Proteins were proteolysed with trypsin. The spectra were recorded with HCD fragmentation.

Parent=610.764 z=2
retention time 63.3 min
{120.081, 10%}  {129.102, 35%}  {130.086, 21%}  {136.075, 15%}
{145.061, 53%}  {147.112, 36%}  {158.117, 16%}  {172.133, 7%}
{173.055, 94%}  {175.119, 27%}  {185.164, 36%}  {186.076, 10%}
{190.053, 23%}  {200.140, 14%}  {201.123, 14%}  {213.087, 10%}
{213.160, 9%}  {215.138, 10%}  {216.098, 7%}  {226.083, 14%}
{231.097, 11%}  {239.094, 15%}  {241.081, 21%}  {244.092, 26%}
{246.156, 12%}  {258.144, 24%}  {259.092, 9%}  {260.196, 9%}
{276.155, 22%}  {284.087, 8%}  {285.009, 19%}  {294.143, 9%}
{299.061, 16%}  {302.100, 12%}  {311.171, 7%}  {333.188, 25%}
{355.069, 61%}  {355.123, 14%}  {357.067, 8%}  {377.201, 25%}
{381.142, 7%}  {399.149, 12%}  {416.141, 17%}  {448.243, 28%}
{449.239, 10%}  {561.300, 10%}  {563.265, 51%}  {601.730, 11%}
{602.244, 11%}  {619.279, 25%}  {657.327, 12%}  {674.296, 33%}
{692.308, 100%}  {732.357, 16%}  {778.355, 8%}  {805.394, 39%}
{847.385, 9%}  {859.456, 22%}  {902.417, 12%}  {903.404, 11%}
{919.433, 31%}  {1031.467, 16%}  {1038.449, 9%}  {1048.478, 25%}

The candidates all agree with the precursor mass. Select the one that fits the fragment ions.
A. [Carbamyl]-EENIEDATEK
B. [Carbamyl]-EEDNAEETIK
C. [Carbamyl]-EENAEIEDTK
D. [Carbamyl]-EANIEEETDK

A
The b and y ions that match come to 12 for A, 6 for B, 7 for C and 4 for D.

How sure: confident, 99%
Fragment assignments: y6 692.31 | b1 173.06 | a1 145.06 | y5 563.27 | y7 805.39 | y1 147.11 | y1-18 129.10 | y6-18 674.30 | y8 919.43 | y4 448.24 | internal-EN 244.09 | y9 1048.48 | y3 377.20 | y2-18 258.14 | y2 276.16 | y1-17 130.09 | b3 416.14 | internal-EN-18 226.08 | b2 302.10 | y8-17 902.42 | internal-TE 231.10 | internal-TE-18 213.09 | b2-18 284.09 | internal-EN-28 216.10